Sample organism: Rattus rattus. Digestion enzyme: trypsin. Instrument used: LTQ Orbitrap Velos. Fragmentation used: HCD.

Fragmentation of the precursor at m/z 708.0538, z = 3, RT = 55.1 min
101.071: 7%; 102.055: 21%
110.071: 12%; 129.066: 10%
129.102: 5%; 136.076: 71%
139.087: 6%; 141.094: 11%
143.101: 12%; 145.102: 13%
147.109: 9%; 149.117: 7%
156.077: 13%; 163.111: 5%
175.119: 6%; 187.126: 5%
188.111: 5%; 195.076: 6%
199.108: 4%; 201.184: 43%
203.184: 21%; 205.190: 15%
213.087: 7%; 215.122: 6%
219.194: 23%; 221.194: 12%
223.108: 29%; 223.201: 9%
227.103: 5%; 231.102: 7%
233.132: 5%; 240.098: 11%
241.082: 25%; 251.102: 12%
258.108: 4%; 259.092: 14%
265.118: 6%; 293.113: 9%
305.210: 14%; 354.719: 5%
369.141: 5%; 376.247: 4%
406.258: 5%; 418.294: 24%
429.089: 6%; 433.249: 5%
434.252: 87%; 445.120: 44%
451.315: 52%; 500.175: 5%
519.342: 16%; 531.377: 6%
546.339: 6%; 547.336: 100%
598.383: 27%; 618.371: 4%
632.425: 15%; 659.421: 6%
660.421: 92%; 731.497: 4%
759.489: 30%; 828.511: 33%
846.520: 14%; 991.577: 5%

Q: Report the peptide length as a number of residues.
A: It has 12 residues.

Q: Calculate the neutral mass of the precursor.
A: The neutral mass is 2121.140 Da, from (m/z − 1.00728) × 3.

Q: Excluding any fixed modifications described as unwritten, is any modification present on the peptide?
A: Yes, the peptide is modified: an iTRAQ 8-plex tag on the N-terminus and an iTRAQ 8-plex tag on K12.

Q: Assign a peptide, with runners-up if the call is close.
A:
  (+304.21)-ELLVSYEEEQFK(+304.21) - 99%

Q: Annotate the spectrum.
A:
547.336 → b2
660.421 → b3
434.252 → b1
136.076 → Imm-Y
451.315 → y1
828.511 → b5-H2O
759.489 → b4
223.108 → int. SY-CO
598.383 → y2
241.082 → int. EE-H2O
102.055 → Imm-E
519.342 → a2
632.425 → a3
259.092 → int. EE
846.520 → b5
305.210 → cleaved tag
251.102 → int. SY
240.098 → int. EQ-H2O
293.113 → int. YE
101.071 → Imm-Q
265.118 → int. YE-CO
406.258 → a1
991.577 → b6-H2O
731.497 → a4
258.108 → int. EQ

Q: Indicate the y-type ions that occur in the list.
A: y1 and y2.